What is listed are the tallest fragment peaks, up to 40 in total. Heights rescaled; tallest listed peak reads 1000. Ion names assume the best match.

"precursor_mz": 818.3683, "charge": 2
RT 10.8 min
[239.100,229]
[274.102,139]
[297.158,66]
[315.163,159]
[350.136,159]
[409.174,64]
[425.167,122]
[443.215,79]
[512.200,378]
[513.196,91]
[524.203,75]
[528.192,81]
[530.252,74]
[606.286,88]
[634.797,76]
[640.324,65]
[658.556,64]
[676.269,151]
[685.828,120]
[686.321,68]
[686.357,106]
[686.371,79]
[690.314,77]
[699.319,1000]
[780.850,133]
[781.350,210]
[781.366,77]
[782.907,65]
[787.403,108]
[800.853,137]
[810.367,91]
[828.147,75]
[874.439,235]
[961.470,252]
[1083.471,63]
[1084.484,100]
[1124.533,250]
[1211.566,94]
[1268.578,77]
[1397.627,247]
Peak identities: 239.100 y2, 274.102 int(SGE), 297.158 b3-18, 315.163 b3, 350.136 y3-18, 425.167 y4, 512.200 y5, 530.252 b5, 606.286 b11^2, 634.797 b12^2, 686.357 b6, 690.314 b13-18^2, 699.319 b13^2, 780.850 b14^2, 781.350 b14^2 M+1, 787.403 b7, 874.439 b8, 961.470 b9, 1124.533 b10, 1211.566 b11, 1268.578 b12, 1397.627 b13
Assignment: NSIQSRTSSYSGEYG 99%
PTMs: none; Calculated monoisotopic mass: 1634.7172 Da; Precursor mass error: +2.9 ppm; Bond coverage: 11 of 14; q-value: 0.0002; Source protein: Zymogen granule membrane protein 16 (Zg16, Q8K0C5); Residues: 17-31; Precursor neutral mass: 1634.722 Da

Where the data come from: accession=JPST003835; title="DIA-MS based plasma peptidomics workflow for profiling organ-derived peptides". The sample comes from Mus musculus. Sample conditions: material: pancreas; extract: endogenous peptide extract. Digestion: none; peptides measured without protease treatment. Spectra from timsTOF HT.